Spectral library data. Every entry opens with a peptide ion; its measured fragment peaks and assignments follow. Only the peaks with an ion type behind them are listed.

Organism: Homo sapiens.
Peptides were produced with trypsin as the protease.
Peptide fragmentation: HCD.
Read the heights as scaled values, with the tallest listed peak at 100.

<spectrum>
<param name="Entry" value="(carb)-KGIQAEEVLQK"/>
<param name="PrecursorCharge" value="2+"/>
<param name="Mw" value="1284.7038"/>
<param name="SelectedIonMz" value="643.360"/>
<masses>101.072 102.056 129.103 130.087 147.113 172.108 229.130 257.162 258.145 275.171 299.172 314.218 325.186 330.130 342.214 388.256 429.200 453.242 458.187 487.324 616.363 634.849 653.321 745.408 782.365 816.448 881.439 927.475 944.511 1114.621</masses>
<heights>22 7 100 21 32 4 5 12 24 13 7 5 4 4 7 16 7 4 5 6 5 12 7 8 6 14 9 9 7 9</heights>
<label>"immonium Q" "immonium E" "y1-H2O" "y1-NH3" "y1" "b1" "b2" "y2-H2O" "y2-NH3" "y2" "int. GIQ" "a3" "b3-NH3" "int. AEE" "b3" "y3" "int. AEEV" "b4-NH3" "int. QAEE" "y4" "y5" "p-NH3^2+" "b6-NH3" "y6" "b7-NH3" "y7" "b8-NH3" "y8-NH3" "y8" "y10"</label>
</spectrum>
Est. probability: 99%

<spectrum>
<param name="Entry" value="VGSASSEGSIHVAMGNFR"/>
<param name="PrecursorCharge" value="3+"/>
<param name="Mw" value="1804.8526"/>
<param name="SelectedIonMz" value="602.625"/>
<masses>110.071 120.081 129.102 131.081 145.060 157.097 158.092 159.076 175.119 217.081 226.118 244.129 251.150 466.230 493.250 522.771 594.800 624.291 650.313 659.316 695.328 702.836 737.342 746.353 794.396 853.899 931.455 1044.534 1188.588</masses>
<heights>17 24 36 15 7 33 7 14 19 6 15 21 7 32 19 7 12 23 6 10 100 21 8 40 80 15 72 14 22</heights>
<label>"immonium H" "immonium F" "a2" "int. SA-CO" "int. GS" "b2" "y1-NH3" "int. SA" "y1" "int. SE" "b3-H2O" "b3" "int. IH" "y8^2+" "y4" "y9^2+" "y11^2+" "y5" "y12-H2O^2+" "y12^2+" "y6" "y13^2+" "y14-H2O^2+" "y14^2+" "y7" "y17^2+" "y8" "y9" "y11"</label>
</spectrum>
Est. probability: 99%